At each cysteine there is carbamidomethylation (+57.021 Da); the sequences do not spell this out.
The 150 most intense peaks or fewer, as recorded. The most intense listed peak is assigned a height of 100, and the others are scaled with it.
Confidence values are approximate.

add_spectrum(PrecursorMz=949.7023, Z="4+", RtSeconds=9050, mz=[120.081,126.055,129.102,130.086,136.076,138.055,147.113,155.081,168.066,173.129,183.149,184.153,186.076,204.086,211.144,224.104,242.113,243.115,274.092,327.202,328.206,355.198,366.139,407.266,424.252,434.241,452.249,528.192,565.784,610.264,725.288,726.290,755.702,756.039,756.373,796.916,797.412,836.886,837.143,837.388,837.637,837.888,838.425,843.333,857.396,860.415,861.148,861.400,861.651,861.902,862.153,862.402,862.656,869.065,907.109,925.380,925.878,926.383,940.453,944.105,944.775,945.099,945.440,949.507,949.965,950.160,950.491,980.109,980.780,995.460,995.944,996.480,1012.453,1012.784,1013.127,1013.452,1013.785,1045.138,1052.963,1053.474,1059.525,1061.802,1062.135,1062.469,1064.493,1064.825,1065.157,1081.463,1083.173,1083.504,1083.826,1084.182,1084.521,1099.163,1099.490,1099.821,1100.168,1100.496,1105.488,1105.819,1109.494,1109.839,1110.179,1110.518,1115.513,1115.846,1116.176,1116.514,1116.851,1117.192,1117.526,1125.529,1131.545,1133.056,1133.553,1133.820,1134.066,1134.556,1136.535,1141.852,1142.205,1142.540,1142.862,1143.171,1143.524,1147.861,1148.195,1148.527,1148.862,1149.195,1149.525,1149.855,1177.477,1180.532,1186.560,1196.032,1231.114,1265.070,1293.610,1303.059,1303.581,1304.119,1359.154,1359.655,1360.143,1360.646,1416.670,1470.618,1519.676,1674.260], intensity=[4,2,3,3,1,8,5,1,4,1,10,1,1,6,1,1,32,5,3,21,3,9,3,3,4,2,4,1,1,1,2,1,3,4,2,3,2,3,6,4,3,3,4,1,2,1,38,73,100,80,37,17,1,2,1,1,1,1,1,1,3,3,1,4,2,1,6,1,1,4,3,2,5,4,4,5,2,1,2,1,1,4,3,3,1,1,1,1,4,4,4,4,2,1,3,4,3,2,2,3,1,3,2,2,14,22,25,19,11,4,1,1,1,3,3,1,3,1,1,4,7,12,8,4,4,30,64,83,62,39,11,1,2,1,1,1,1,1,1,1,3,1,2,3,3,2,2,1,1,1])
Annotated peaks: 120.081 = F immonium, 129.102 = y1-H2O, 130.086 = y1-NH3, 147.113 = y1, 224.104 = b3-H2O, 242.113 = b3, 243.115 = b3+i, 327.202 = a4, 328.206 = a4+i, 355.198 = b4, 407.266 = y3, 424.252 = a5, 434.241 = b5-H2O, 452.249 = b5, 610.264 = internal-PPGGWD, 755.702 = y22^3, 756.039 = y22^3+i, 756.373 = y22^3+2i, 796.916 = y15^2, 797.412 = y15^2+i, 838.425 = y8, 944.775 = y27^3, 1045.138 = y29^3, 1083.173 = y31^3, 1083.504 = y31^3+i, 1115.513 = y32^3, 1115.846 = y32^3+i, 1116.176 = y32^3+2i, 1116.514 = y32^3+3i, 1133.056 = y22^2, 1133.553 = y22^2+i, 1147.861 = y33^3, 1148.195 = y33^3+i, 1148.527 = y33^3+2i, 1148.862 = y33^3+3i, 1180.532 = b23^2, 1303.581 = b13, 1359.154 = y26^2, 1359.655 = y26^2+i, 1416.670 = b14
Candidate peptides:
1. SGPLPPGGWDDSHLDSAGREGDREALLGDTGTGDFLK | 90%
Mods: none | Elemental formula: C162H247N47O59 | Precursor mass error: +0.8 ppm | Source protein: Acetyl-coenzyme A transporter 1 (SLC33A1, O00400) | Location: 27-63 | Observed mass: 3794.780 Da | Order not fixed by the main ion series: S1-P3, W9-D10, S12-H13, S16-D22, E24-D29, T30-D34, F35-L36

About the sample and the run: The sample is from Homo sapiens. Sample details: method: Q Exactive, LC-MS/MS. Protein cleavage by trypsin. Fragmentation type: HCD.